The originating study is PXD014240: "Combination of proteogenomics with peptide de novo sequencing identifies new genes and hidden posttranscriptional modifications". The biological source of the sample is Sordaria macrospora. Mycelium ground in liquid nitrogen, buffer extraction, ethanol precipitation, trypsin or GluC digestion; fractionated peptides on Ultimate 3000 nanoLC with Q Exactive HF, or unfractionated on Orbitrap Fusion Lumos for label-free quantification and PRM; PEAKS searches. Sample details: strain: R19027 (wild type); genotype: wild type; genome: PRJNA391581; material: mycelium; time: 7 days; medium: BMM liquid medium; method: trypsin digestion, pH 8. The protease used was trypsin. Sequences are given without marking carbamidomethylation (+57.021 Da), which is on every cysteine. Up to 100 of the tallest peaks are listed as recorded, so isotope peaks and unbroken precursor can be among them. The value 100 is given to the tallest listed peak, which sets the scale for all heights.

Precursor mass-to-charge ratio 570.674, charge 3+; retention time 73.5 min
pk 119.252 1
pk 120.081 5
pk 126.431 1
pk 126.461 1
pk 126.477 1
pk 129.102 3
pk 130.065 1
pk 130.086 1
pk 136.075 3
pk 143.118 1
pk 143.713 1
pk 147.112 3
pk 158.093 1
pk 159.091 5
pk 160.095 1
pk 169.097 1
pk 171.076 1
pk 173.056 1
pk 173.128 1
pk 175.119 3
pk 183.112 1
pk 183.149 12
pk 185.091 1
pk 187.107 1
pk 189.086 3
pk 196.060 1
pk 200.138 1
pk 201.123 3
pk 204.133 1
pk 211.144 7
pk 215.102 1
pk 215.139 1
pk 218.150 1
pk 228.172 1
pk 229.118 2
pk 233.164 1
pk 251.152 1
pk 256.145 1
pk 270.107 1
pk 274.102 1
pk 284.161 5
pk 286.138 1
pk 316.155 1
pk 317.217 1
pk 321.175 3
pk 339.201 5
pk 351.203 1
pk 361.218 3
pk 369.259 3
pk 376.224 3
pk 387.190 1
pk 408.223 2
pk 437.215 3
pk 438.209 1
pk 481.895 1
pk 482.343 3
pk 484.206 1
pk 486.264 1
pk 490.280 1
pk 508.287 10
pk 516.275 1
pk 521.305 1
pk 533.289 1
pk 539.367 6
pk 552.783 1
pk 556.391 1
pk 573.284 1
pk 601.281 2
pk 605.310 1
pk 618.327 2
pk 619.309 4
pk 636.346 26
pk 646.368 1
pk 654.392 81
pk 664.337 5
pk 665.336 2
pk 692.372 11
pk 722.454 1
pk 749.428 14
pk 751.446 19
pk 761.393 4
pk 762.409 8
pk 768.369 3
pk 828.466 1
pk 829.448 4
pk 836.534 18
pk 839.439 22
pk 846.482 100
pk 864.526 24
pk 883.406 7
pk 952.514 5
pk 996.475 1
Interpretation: RLVIGDPLPLQFSVR, probability 99%
Modifications: none | Molecular formula: C79H132N22O20 | Bond coverage: 11 of 14 | Source protein: Uncharacterized protein (SMACR_07891, A0A8S8ZIW6) | Protein positions: 209-223 | Species: Sordaria macrospora | Neutral mass: 1709.000 Da | Residues the ladder does not order: R1-V3, S13-V14
What each peak is:
120.08  Imm-F
158.09  y1-NH3
169.10  int. SV-H2O
173.06  int. GD
175.12  y1
183.15  int. PL-CO
187.11  int. SV
211.14  int. PL
233.16  b4-NH3^2
270.11  int. GDP
286.14  int. IGD
339.20  int. PLQ
361.22  y3
369.26  b3
376.22  b7^2
482.34  b4
490.28  y4-H2O
508.29  y4
539.37  b5
636.35  y5
654.39  b6
749.43  y6
751.45  b7
828.47  y7-H2O
829.45  y7-NH3
836.53  a8
846.48  y7
864.53  b8
Probably mixed in: DAIHINPWDLTDVAK, 3+, precursor 569.96. Ions: y1 147.11, y2 218.15, y3 317.22, b4 437.22, y5 533.29, b6 664.34, b7 761.39